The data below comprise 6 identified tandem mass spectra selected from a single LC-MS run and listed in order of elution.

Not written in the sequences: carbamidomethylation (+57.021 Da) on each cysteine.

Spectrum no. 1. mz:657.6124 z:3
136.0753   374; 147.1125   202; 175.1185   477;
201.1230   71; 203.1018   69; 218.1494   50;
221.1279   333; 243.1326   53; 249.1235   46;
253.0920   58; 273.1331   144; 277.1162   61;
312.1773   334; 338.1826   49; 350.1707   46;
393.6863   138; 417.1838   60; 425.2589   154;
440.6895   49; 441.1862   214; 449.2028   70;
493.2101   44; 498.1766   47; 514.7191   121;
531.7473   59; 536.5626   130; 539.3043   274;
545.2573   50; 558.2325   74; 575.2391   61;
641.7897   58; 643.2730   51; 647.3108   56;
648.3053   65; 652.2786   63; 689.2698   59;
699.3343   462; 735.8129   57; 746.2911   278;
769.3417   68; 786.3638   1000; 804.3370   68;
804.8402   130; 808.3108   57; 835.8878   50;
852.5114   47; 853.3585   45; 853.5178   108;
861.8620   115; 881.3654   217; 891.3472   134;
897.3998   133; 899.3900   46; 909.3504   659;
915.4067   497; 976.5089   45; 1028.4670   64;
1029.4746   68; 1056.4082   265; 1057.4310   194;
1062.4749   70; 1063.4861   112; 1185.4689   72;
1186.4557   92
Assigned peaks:
175.1185	y1 +R
312.1773	y2 +H
425.2589	y3 +I
539.3043	y4 +N
699.3343	y5 +C
350.1707	y5²⁺
786.3638	y6 +S
393.6863	y6²⁺
915.4067	y7 +E
1062.4749	y8 +F
531.7473	y8²⁺
641.7897	y10²⁺ +GY
735.8129	y12²⁺ +GM
804.3370	y13²⁺ +H
536.5626	y13³⁺
861.8620	y14²⁺ +D
249.1235	b2 +TF
558.2325	b5 +DHG
689.2698	b6 +M
746.2911	b7 +G
909.3504	b8 +Y
1056.4082	b9 +F
1185.4689	b10 +E
769.3417	y6-NH3
897.3998	y7-H2O
449.2028	y7-H2O²⁺
891.3472	b8-H2O
221.1279	a2
881.3654	a8
253.0920	DH internal
277.1162	FE internal
136.0753	imm. Y
804.8402	y13²⁺ iso1
Potential peptides:
1) TFDHGMGYFESCNIHR - almost certain, 99%
Share of listed intensity explained: 74%
Order taken from the database: T1-F2

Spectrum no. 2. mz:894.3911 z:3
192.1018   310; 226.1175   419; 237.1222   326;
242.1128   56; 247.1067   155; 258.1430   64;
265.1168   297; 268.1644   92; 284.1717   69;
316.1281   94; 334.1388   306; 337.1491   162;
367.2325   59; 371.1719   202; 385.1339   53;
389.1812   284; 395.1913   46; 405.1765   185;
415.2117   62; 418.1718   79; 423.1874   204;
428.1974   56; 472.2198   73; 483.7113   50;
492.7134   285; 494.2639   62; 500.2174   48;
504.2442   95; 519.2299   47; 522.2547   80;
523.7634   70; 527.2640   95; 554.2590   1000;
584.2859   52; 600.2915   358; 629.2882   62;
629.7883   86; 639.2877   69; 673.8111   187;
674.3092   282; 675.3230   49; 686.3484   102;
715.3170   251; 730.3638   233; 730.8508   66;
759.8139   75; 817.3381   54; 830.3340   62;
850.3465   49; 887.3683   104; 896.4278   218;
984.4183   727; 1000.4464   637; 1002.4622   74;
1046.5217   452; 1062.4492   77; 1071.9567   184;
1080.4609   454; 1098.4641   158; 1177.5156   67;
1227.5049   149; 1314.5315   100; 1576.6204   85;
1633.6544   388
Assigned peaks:
284.1717	y2 +HK
415.2117	y3 +M
600.2915	y5 +GQ
715.3170	y6 +D
887.3683	y8 +GD
984.4183	y9 +P
492.7134	y9²⁺
1098.4641	y10 +N
1227.5049	y11 +E
1314.5315	y12 +S
1576.6204	y14 +FD
1633.6544	y15 +G
817.3381	y15²⁺
1000.4464	y19²⁺
1080.4609	y20²⁺ +C
265.1168	b2 +YT
423.1874	b4 +SA
522.2547	b5 +V
483.7113	y9-H2O²⁺
1071.9567	y20-NH3²⁺
247.1067	b2-H2O
334.1388	b3-H2O
405.1765	b4-H2O
504.2442	b5-H2O
237.1222	a2
395.1913	a4
494.2639	a5
258.1430	SAV internal
268.1644	PLG internal
367.2325	PLGV internal
371.1719	CPL internal
385.1339	PGDD internal
418.1718	SAVC internal
428.1974	AVCP internal
Potential peptides:
1) YTSAVCPLGVGFDSENPGDDGQMHK - almost certain, 99%
Share of listed intensity explained: 57%
Order taken from the database: Y1-T2, S3-A4, P7-V10, F12-D13, G18-D19, G21-Q22, H24-K25

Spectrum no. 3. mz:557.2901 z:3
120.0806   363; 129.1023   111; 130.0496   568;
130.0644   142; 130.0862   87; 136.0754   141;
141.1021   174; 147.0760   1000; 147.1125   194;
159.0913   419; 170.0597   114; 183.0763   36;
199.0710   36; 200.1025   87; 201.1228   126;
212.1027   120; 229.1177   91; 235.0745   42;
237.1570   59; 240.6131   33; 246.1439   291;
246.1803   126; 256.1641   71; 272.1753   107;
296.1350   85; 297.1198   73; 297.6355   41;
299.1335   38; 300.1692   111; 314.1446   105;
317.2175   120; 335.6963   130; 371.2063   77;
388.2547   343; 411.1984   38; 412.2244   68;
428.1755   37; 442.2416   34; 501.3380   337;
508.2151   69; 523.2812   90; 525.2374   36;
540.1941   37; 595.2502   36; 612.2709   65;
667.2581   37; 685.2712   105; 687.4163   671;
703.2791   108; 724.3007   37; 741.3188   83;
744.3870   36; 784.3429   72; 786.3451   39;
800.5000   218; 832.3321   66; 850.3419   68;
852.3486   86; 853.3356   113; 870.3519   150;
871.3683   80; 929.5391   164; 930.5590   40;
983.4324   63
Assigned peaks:
147.1125	y1 +K
246.1803	y2 +V
317.2175	y3 +A
388.2547	y4 +A
501.3380	y5 +L
687.4163	y6 +W
800.5000	y7 +I
929.5391	y8 +E
200.1025	b2 +QA
314.1446	b3 +N
411.1984	b4 +P
525.2374	b5 +N
612.2709	b6 +S
741.3188	b7 +E
870.3519	b8 +E
983.4324	b9 +I
129.1023	y1-H2O
130.0862	y1-NH3
335.6963	y6-NH3²⁺
183.0763	b2-NH3
296.1350	b3-H2O
297.1198	b3-NH3
508.2151	b5-NH3
595.2502	b6-NH3
852.3486	b8-H2O
853.3356	b8-NH3
212.1027	NP internal
256.1641	LAA internal
272.1753	IW-CO internal
299.1335	PNS internal
300.1692	IW internal
371.2063	WLA internal
428.1755	PNSE internal
442.2416	WLAA internal
159.0913	imm. W
Potential peptides:
1) QANPNSEEIWLAAVK - almost certain, 99%
Share of listed intensity explained: 53%
Order taken from the database: Q1-A2

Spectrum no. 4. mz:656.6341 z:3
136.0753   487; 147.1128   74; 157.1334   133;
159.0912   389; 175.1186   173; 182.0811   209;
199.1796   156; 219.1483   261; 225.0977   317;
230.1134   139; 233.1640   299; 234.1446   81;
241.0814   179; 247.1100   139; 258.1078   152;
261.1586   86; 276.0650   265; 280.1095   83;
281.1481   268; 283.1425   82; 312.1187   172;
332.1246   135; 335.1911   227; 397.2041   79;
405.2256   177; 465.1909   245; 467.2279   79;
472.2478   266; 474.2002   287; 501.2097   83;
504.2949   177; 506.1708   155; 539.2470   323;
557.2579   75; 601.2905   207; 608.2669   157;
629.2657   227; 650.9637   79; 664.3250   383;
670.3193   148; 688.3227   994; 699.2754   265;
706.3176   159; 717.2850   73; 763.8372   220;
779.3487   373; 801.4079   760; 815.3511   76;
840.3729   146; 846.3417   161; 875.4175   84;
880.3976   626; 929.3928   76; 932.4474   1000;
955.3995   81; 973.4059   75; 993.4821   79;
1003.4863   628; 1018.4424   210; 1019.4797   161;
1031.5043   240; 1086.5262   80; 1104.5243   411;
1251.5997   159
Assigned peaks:
147.1128	y1 +K
234.1446	y2 +S
335.1911	y3 +T
472.2478	y4 +H
601.2905	y5 +E
688.3227	y6 +S
801.4079	y7 +L
932.4474	y8 +M
1003.4863	y9 +A
1104.5243	y10 +T
1251.5997	y11 +F
706.3176	y12²⁺ +C
763.8372	y13²⁺ +D
258.1078	b2 +QE
557.2579	b5 +ALD
717.2850	b6 +C
670.3193	y6-H2O
1086.5262	y10-H2O
241.0814	b2-NH3
312.1187	b3-NH3
539.2470	b5-H2O
699.2754	b6-H2O
846.3417	b7-H2O
230.1134	a2
276.0650	DC internal
Potential peptides:
1) QEALDCFTAMLSEHTSK - almost certain, 99%
Share of listed intensity explained: 49%
Order taken from the database: Q1-E2, A3-L4

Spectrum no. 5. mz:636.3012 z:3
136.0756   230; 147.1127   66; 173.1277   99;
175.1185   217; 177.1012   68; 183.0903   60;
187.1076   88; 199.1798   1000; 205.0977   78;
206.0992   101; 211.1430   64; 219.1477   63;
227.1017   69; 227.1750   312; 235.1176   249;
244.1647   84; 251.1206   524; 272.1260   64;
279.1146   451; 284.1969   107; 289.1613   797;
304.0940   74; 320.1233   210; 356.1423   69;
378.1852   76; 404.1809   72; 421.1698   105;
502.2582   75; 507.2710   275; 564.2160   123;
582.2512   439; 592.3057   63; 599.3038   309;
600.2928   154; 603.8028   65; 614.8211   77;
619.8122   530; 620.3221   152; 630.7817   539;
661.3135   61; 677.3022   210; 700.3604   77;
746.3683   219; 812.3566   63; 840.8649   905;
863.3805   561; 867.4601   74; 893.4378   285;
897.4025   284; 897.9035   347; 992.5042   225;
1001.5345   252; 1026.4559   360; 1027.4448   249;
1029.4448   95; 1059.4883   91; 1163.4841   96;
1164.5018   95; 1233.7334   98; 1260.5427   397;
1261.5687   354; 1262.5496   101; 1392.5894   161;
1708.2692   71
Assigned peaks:
175.1185	y1 +R
289.1613	y2 +N
404.1809	y3 +D
564.2160	y4 +C
677.3022	y5 +L
863.3805	y6 +W
1026.4559	y7 +Y
1163.4841	y8 +H
582.2512	y8²⁺
1260.5427	y9 +P
630.7817	y9²⁺
812.3566	y12²⁺ +FDT
840.8649	y13²⁺ +G
897.4025	y14²⁺ +L
227.1750	b2 +IL
284.1969	b3 +G
199.1798	a2
177.1012	GF-CO internal
205.0977	GF internal
235.1176	PH internal
320.1233	GFD internal
421.1698	GFDT internal
600.2928	HYWL internal
136.0756	imm. Y
897.9035	y14²⁺ iso1
Potential peptides:
1) ILGFDTPHYWLCDNR - almost certain, 99%
Share of listed intensity explained: 57%
Order taken from the database: F4-T6

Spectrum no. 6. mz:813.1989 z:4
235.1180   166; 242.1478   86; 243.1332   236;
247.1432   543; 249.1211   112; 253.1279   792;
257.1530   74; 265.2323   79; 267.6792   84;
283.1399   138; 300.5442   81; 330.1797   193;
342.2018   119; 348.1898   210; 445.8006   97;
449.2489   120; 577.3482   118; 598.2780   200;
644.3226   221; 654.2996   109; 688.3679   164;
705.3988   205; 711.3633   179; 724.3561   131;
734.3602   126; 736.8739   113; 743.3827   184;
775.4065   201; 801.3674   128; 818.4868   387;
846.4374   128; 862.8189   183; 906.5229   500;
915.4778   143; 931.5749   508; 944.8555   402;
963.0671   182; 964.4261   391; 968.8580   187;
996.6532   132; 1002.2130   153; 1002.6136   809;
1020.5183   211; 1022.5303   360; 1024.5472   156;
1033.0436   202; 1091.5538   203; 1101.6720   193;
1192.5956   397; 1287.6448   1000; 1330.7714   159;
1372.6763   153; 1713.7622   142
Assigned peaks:
253.1279	y2 +PH
449.2489	y4 +PV
577.3482	y5 +K
705.3988	y6 +Q
818.4868	y7 +L
931.5749	y8 +L
1002.6136	y9 +A
1101.6720	y10 +V
906.5229	y17²⁺
963.0671	y18²⁺ +L
862.8189	y24³⁺
247.1432	b2 +VF
348.1898	b3 +T
235.1180	y2-H2O
688.3679	y6-NH3
330.1797	b3-H2O
743.3827	b8-H2O
598.2780	b12-NH3²⁺
711.3633	b14-NH3²⁺
242.1478	LQ internal
249.1211	FT internal
283.1399	PGQ internal
342.2018	IDL internal
Potential peptides:
1) VFTASSAPAENHILPGQSIDLVALLQKPVPH - highly likely, 90%
Share of listed intensity explained: 50%
Order taken from the database: V1-F2, A4-A7, P8-I13, P15-L21, P28-V29, P30-H31

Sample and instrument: Species sampled: Homo sapiens. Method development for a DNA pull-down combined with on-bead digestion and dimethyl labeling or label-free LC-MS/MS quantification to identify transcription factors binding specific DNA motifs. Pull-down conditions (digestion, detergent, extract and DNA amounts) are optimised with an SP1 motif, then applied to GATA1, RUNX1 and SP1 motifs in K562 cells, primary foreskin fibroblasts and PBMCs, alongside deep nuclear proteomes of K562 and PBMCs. MS2 fragmentation method: HCD.